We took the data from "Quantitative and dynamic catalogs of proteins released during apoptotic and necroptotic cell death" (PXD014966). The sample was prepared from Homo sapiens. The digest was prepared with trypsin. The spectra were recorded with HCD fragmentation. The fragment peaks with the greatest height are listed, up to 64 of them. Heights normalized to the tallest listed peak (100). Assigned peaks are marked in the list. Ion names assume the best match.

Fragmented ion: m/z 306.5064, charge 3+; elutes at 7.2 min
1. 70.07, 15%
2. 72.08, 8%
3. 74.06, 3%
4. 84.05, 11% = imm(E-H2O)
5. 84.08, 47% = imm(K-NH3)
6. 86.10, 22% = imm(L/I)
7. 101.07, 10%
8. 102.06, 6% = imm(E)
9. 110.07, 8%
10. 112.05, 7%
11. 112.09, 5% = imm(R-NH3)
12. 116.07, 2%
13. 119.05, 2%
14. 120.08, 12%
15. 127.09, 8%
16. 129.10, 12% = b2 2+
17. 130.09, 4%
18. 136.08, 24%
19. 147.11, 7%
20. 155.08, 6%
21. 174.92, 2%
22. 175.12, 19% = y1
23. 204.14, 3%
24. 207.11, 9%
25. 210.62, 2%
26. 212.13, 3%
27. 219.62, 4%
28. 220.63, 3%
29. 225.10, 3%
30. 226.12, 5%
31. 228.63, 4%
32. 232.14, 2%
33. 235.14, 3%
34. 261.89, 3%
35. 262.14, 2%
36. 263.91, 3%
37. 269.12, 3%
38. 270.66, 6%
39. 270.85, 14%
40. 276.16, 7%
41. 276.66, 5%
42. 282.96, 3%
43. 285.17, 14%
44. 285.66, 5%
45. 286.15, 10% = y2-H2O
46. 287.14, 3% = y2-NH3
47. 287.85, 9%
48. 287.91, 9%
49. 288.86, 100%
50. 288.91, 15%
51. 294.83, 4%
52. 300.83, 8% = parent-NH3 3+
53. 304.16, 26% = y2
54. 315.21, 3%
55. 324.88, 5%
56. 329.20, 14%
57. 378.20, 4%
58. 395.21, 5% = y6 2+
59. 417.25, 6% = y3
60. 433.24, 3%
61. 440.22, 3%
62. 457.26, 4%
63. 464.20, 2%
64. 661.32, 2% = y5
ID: KKDELER [99%]
Molecular formula: C38H68N12O14
Bond coverage: 5 of 6
From protein: Small ribosomal subunit protein uS7 (RPS5, P46782)
Position in protein: 192-198
Species: Homo sapiens
Precursor neutral mass: 916.497 Da